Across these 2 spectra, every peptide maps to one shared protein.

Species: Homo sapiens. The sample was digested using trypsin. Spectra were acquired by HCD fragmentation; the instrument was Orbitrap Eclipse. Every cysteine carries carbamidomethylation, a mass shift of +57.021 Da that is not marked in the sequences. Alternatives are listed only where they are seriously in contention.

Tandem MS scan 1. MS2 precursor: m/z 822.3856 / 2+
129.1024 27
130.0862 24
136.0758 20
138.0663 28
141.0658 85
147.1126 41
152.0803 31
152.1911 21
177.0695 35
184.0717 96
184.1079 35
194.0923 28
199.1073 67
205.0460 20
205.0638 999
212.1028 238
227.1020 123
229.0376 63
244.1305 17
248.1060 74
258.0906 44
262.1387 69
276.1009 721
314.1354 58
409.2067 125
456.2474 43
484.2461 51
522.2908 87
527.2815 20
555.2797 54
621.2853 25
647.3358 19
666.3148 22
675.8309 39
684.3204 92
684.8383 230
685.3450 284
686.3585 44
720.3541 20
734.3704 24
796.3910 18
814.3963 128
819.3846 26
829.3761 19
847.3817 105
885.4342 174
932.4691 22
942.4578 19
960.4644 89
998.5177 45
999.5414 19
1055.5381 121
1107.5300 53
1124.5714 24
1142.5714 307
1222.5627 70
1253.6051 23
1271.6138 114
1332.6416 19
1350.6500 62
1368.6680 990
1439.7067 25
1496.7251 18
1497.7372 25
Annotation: [(147.1126, "y1"), (262.1387, "y2"), (409.2067, "y3"), (522.2908, "y4"), (814.3963, "y6"), (885.4342, "y7"), (998.5177, "y8"), (1055.5381, "y9"), (1142.5714, "y10"), (1271.6138, "y11"), (1368.6680, "y12"), (684.8383, "y12++"), (1439.7067, "y13"), (720.3541, "y13++"), (1496.7251, "y14"), (205.0638, "b2"), (276.1009, "b3"), (129.1024, "y1-H2O"), (130.0862, "y1-NH3"), (244.1305, "y2-H2O"), (796.3910, "y6-H2O"), (1253.6051, "y11-H2O"), (1350.6500, "y12-H2O"), (675.8309, "y12-H2O++"), (141.0658, "b2-CH4SO"), (212.1028, "b3-CH4SO"), (258.0906, "b3-H2O"), (177.0695, "a2"), (248.1060, "a3"), (199.1073, "internal PE-CO"), (227.1020, "internal PE"), (314.1354, "internal PES"), (555.2797, "internal PESGLA"), (136.0758, "imm. Y"), (685.3450, "y12++ iso1"), (1497.7372, "y14 iso1")]
Sequence: M(ox)GAPESGLAEYLFDK
Posterior probability: 99%

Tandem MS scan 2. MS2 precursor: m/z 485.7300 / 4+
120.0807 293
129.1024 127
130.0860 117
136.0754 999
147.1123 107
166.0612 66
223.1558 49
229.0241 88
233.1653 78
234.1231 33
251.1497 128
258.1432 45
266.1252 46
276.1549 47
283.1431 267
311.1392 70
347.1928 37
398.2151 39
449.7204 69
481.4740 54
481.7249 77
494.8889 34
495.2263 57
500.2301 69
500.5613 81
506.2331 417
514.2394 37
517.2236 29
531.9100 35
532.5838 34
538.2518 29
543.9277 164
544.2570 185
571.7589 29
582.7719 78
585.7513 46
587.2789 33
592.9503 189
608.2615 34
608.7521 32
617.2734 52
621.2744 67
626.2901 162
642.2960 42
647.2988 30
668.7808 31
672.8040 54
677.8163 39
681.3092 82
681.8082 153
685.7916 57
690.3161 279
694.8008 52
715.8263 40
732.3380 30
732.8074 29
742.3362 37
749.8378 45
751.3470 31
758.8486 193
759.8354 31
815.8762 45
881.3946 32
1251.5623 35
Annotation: [(147.1123, "y1"), (276.1549, "y2"), (347.1928, "y3"), (449.7204, "y7++"), (514.2394, "y8++"), (582.7719, "y9++"), (1251.5623, "y10"), (626.2901, "y10++"), (690.3161, "y11++"), (758.8486, "y12++"), (506.2331, "y12+++"), (543.9277, "y13+++"), (592.9503, "y14+++"), (311.1392, "b2"), (531.9100, "b12+++"), (129.1024, "y1-H2O"), (130.0860, "y1-NH3"), (258.1432, "y2-H2O"), (681.3092, "y11-H2O++"), (681.8082, "y11-NH3++"), (749.8378, "y12-H2O++"), (283.1431, "a2"), (481.4740, "prec-NH3++++"), (223.1558, "internal LH-CO"), (251.1497, "internal LH"), (266.1252, "internal HQ"), (398.2151, "internal FLH"), (120.0807, "imm. F"), (136.0754, "imm. Y"), (481.7249, "prec-NH3++++ iso1"), (544.2570, "y13+++ iso1")]
Sequence: YFLHQSHEEREHAEK
Posterior probability: 99%

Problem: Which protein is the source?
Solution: Ferritin heavy chain (FTH1, P02794).

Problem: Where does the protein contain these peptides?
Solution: YFLHQSHEEREHAEK (55-69), MGAPESGLAEYLFDK (159-173).

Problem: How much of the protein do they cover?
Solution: Covered residues: 30/183 (16%).